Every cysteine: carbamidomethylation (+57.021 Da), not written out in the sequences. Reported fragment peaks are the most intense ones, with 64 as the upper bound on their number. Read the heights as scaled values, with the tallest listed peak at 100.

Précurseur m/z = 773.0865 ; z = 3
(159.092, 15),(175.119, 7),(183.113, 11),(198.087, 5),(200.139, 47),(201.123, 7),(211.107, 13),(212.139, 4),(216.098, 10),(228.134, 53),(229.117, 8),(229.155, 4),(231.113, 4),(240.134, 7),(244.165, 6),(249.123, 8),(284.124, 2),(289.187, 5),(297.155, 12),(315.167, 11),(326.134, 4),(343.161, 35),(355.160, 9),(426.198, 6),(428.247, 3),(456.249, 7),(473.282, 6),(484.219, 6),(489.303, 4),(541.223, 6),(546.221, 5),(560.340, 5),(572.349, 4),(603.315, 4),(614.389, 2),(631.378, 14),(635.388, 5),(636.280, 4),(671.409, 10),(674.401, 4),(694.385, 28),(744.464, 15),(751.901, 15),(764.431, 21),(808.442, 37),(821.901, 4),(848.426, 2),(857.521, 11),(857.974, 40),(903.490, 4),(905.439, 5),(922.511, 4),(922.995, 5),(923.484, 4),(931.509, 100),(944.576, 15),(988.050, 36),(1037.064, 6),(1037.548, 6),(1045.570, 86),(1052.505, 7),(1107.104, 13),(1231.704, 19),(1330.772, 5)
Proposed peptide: NLDIFVLDNTLRETTVGQLR
ID confidence: secure
Lower-ranked matches: nothing close
Formula: C101H169N29O33; Precursor error: -2.6 ppm; Share of listed intensity explained: 68%; Neutral mass: 2316.238 Da; Order taken from the database: N1-L2, N9-R12, E13-T15, G17-L19
Peaks accounted for:
175.12 y(1)
473.28 y(4)
572.35 y(5)
903.49 y(8)
694.39 y(12)++
751.90 y(13)++
808.44 y(14)++
857.97 y(15)++
931.51 y(16)++
988.05 y(17)++
1045.57 y(18)++
228.13 b(2)
343.16 b(3)
456.25 b(4)
603.32 b(5)
923.00 b(16)++
922.51 y(16)-H2O++
1037.06 y(18)-NH3++
211.11 b(2)-NH3
326.13 b(3)-NH3
200.14 a(2)
315.17 a(3)
428.25 a(4)
183.11 int TV-H2O
198.09 int NT-H2O
201.12 int TV
216.10 int NT
229.12 int LD

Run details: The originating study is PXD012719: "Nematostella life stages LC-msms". Source species: Nematostella vectensis. Protease used: trypsin. The peptide ions were fragmented by HCD; the mass spectrometer was Q Exactive.